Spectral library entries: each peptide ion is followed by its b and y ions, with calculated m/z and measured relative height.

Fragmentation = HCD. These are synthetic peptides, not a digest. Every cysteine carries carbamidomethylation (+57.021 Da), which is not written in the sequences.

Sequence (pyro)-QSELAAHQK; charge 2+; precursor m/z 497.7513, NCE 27
#1 147.113 / 16 <y1>
#2 199.071 / 7 <b2>
#3 275.171 / 22 <y2>
#4 277.656 / 4 <y5^2>
#5 328.114 / 31 <b3>
#6 334.198 / 21 <y6^2>
#7 398.719 / 7 <y7^2>
#8 412.230 / 32 <y3>
#9 441.198 / 53 <b4>
#10 483.267 / 72 <y4>
#11 512.235 / 27 <b5>
#12 554.305 / 100 <y5>
#13 583.272 / 5 <b6>
#14 667.389 / 19 <y6>
#15 720.331 / 13 <b7>
#16 848.390 / 10 <b8>

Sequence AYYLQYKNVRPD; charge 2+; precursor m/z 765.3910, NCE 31
#1 231.098 / 1 <y2>
#2 235.108 / 100 <b2>
#3 387.199 / 3 <y3>
#4 446.238 / 3 <y7^2>
#5 486.267 / 2 <y4>
#6 510.267 / 2 <y8^2>
#7 511.255 / 2 <b4>
#8 566.809 / 7 <y9^2>
#9 600.310 / 7 <y5>
#10 639.314 / 9 <b5>
#11 648.341 / 64 <y10^2>
#12 650.346 / 4 <b10^2>
#13 728.405 / 6 <y6>
#14 729.872 / 20 <y11^2>
#15 891.468 / 66 <y7>
#16 1019.527 / 6 <y8>
#17 1132.611 / 3 <y9>
#18 1295.674 / 20 <y10>

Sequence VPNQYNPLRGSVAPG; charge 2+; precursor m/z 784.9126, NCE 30
#1 173.092 / 100 <y2>
#2 197.128 / 7 <b2>
#3 244.129 / 27 <y3>
#4 311.171 / 4 <b3>
#5 439.230 / 10 <b4>
#6 541.791 / 2 <b9^2>
#7 570.301 / 1 <b10^2>
#8 602.293 / 5 <b5>
#9 613.817 / 23 <b11^2>
#10 643.352 / 3 <y7>
#11 663.352 / 16 <b12^2>
#12 698.870 / 33 <b13^2>
#13 716.336 / 9 <b6>
#14 735.378 / 12 <y14^2>
#15 756.436 / 1 <y8>
#16 853.489 / 24 <y9>
#17 967.532 / 19 <y10>
#18 1082.574 / 2 <b9>
#19 1130.595 / 16 <y11>
#20 1226.628 / 8 <b11>
#21 1258.654 / 6 <y12>
#22 1325.696 / 13 <b12>
#23 1372.697 / 11 <y13>
#24 1396.733 / 34 <b13>
#25 1469.750 / 2 <y14>

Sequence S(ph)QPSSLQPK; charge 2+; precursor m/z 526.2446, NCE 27
#1 244.166 / 10 <y2>
#2 296.064 / 6 <b2>
#3 372.224 / 2 <y3>
#4 378.716 / 61 <y7^2>
#5 485.308 / 2 <y4>
#6 572.340 / 4 <y5>
#7 659.372 / 10 <y6>
#8 756.425 / 100 <y7>

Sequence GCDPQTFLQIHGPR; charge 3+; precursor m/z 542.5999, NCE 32
#1 175.119 / 4 <y1>
#2 218.059 / 39 <b2>
#3 233.630 / 9 <y4^2>
#4 272.172 / 9 <y2>
#5 290.172 / 3 <y5^2>
#6 329.193 / 52 <y3>
#7 333.086 / 23 <b3>
#8 354.201 / 3 <y6^2>
#9 410.743 / 14 <y7^2>
#10 466.252 / 53 <y4>
#11 484.277 / 13 <y8^2>
#12 534.801 / 33 <y9^2>
#13 579.336 / 35 <y5>
#14 598.830 / 17 <y10^2>
#15 647.357 / 100 <y11^2>
#16 659.245 / 1 <b6>
#17 704.870 / 23 <y12^2>
#18 707.395 / 45 <y6>
#19 806.314 / 1 <b7>
#20 820.479 / 48 <y7>
#21 967.547 / 46 <y8>
#22 1068.595 / 80 <y9>
#23 1196.653 / 12 <y10>

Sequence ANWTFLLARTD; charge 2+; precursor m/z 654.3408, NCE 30
#1 134.045 / 2 <y1>
#2 186.087 / 34 <b2>
#3 235.092 / 10 <y2>
#4 372.167 / 21 <b3>
#5 391.194 / 28 <y3>
#6 462.231 / 64 <y4>
#7 473.214 / 12 <b4>
#8 561.801 / 2 <y9^2>
#9 575.315 / 72 <y5>
#10 620.283 / 3 <b5>
#11 688.399 / 78 <y6>
#12 733.367 / 4 <b6>
#13 835.467 / 100 <y7>
#14 846.451 / 1 <b7>
#15 936.515 / 81 <y8>
#16 1073.589 / 5 <b9>
#17 1122.594 / 22 <y9>

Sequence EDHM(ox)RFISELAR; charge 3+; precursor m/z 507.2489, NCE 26
#1 175.119 / 12 <y1>
#2 246.156 / 4 <y2>
#3 343.140 / 4 <b5^2>
#4 359.240 / 16 <y3>
#5 382.136 / 8 <b3>
#6 416.674 / 12 <b6^2>
#7 473.216 / 16 <b7^2>
#8 488.283 / 16 <y4>
#9 496.288 / 16 <y8^2>
#10 569.805 / 36 <y9^2>
#11 575.315 / 100 <y5>
#12 581.253 / 4 <b9^2>
#13 638.335 / 20 <y10^2>
#14 688.399 / 12 <y6>
#15 695.848 / 4 <y11^2>
#16 835.467 / 8 <y7>

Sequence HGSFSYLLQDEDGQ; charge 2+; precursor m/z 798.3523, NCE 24
#1 147.076 / 49 <y1>
#2 195.088 / 3 <b2>
#3 204.098 / 47 <y2>
#4 282.120 / 3 <b3>
#5 319.125 / 33 <y3>
#6 396.687 / 4 <b7^2>
#7 429.188 / 11 <b4>
#8 448.167 / 12 <y4>
#9 453.229 / 6 <b8^2>
#10 516.220 / 13 <b5>
#11 563.194 / 49 <y5>
#12 574.772 / 3 <b10^2>
#13 679.283 / 33 <b6>
#14 691.253 / 60 <y6>
#15 725.318 / 3 <b13^2>
#16 792.367 / 99 <b7>
#17 804.337 / 47 <y7>
#18 905.452 / 100 <b8>
#19 917.421 / 16 <y8>
#20 1033.510 / 70 <b9>
#21 1080.484 / 5 <y9>
#22 1148.537 / 21 <b10>
#23 1167.516 / 2 <y10>
#24 1277.580 / 26 <b11>
#25 1392.607 / 29 <b12>
#26 1449.628 / 19 <b13>

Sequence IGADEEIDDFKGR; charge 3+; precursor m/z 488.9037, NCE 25
#1 171.113 / 12 <b2>
#2 232.140 / 3 <y2>
#3 242.150 / 2 <b3>
#4 254.156 / 4 <y4^2>
#5 311.669 / 1 <y5^2>
#6 357.177 / 1 <b4>
#7 360.235 / 1 <y3>
#8 369.182 / 1 <y6^2>
#9 425.725 / 3 <y7^2>
#10 490.246 / 4 <y8^2>
#11 507.304 / 2 <y4>
#12 554.767 / 8 <y9^2>
#13 612.281 / 17 <y10^2>
#14 615.262 / 2 <b6>
#15 622.331 / 3 <y5>
#16 647.799 / 29 <y11^2>
#17 676.310 / 100 <y12^2>
#18 737.358 / 6 <y6>
#19 850.442 / 3 <y7>
#20 979.484 / 2 <y8>

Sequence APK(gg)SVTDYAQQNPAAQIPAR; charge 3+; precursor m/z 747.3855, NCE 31
#1 169.097 / 6 <b2>
#2 175.119 / 5 <y1>
#3 246.156 / 1 <y2>
#4 343.209 / 37 <y3>
#5 407.209 / 2 <b7^2>
#6 411.235 / 10 <b3>
#7 412.243 / 26 <y8^2>
#8 456.293 / 13 <y4>
#9 469.264 / 2 <y9^2>
#10 488.740 / 6 <b8^2>
#11 498.267 / 2 <b4>
#12 524.259 / 7 <b9^2>
#13 533.294 / 2 <y10^2>
#14 584.352 / 14 <y5>
#15 597.336 / 6 <b5>
#16 652.318 / 5 <b11^2>
#17 655.389 / 27 <y6>
#18 698.383 / 5 <b6>
#19 709.339 / 3 <b12^2>
#20 726.426 / 14 <y7>
#21 813.410 / 15 <b7>
#22 823.478 / 100 <y8>
#23 937.521 / 29 <y9>
#24 949.474 / 3 <b17^2>
#25 976.473 / 17 <b8>
#26 1047.510 / 18 <b9>
#27 1065.580 / 11 <y10>
#28 1175.569 / 8 <b10>
#29 1193.639 / 2 <y11>
#30 1303.628 / 3 <b11>
#31 1417.671 / 3 <b12>

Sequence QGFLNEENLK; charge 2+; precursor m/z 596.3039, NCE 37
#1 147.113 / 61 <y1>
#2 186.087 / 42 <b2>
#3 260.197 / 38 <y2>
#4 333.156 / 47 <b3>
#5 374.240 / 58 <y3>
#6 503.282 / 46 <y4>
#7 632.325 / 48 <y5>
#8 746.368 / 100 <y6>
#9 818.368 / 1 <b7>
#10 859.452 / 41 <y7>
#11 1006.520 / 13 <y8>
#12 1045.495 / 2 <b9>
#13 1063.542 / 12 <y9>

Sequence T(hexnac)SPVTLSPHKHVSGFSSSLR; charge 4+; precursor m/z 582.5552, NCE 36
#1 175.119 / 14 <y1>
#2 375.235 / 5 <y3>
#3 462.267 / 9 <y4>
#4 538.778 / 12 <y10^2>
#5 549.299 / 17 <y5>
#6 580.644 / 7 <y16^3>
#7 602.825 / 11 <y11^2>
#8 646.018 / 24 <y18^3>
#9 671.355 / 27 <y12^2>
#10 696.367 / 5 <y6>
#11 718.367 / 2 <b19^3>
#12 719.881 / 62 <y13^2>
#13 753.389 / 19 <y7>
#14 763.397 / 35 <y14^2>
#15 819.939 / 21 <y15^2>
#16 840.421 / 59 <y8>
#17 870.463 / 100 <y16^2>
#18 919.997 / 30 <y17^2>
#19 939.489 / 28 <y9>
#20 968.524 / 29 <y18^2>
#21 1076.548 / 45 <y10>
#22 1204.643 / 17 <y11>
#23 1438.755 / 6 <y13>